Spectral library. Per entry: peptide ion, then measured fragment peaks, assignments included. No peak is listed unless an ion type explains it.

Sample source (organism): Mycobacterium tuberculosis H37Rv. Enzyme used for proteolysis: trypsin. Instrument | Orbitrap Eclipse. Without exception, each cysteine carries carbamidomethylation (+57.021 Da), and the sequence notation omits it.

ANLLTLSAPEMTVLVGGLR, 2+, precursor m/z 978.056
169.060	5	b2-NH3
175.119	8	y1
186.087	25	b2
299.172	29	b3
402.247	7	y4
495.294	7	b5-H2O
1171.652	100	y11
1242.689	26	y12
1329.720	43	y13
1442.799	10	y14
1443.801	12	y14 13C
ID confidence: 99%